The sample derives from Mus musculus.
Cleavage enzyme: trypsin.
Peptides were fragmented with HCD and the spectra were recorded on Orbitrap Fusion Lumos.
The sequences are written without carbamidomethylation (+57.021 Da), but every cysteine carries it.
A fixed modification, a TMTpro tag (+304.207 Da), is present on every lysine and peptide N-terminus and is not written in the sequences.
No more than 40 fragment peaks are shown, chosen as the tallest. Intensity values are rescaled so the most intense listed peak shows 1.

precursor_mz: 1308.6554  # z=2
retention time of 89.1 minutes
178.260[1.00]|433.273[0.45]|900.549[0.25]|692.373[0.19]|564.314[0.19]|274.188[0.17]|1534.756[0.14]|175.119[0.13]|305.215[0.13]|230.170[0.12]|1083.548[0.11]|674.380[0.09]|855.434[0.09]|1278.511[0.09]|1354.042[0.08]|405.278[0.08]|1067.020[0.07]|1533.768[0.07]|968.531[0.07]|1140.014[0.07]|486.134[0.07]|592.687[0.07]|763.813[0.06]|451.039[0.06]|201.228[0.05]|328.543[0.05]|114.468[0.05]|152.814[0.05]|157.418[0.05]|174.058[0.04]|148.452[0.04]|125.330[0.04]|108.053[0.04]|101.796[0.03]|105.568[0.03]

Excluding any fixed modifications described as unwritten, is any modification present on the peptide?
No, none to report.

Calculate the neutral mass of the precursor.
Evaluating 2 × (m/z − 1.00728) gives 2615.296 Da.

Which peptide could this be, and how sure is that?
QMQYLDSMNGEDLLLTGEVR (prob. 99%)

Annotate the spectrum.
433.273 [b1], 900.549 [y8], 692.373 [b3], 564.314 [b2], 274.188 [y2], 175.119 [y1], 305.215 [intact tag], 1083.548 [b6], 674.380 [y6], 855.434 [b4], 405.278 [a1], 1533.768 [y14], 968.531 [b5]

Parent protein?
Ubiquinol-cytochrome c reductase complex assembly factor 1 (Uqcc1, Q9CWU6), residues 251 to 270.

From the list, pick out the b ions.
b1, b2, b3, b4, b5 and b6.

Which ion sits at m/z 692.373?
The peak at m/z 692.373 is assigned to b3, which represents the first 3 residues (QMQ), charge 1+.

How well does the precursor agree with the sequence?
The m/z should be 1308.6521 in theory, so the error is +2.5 ppm.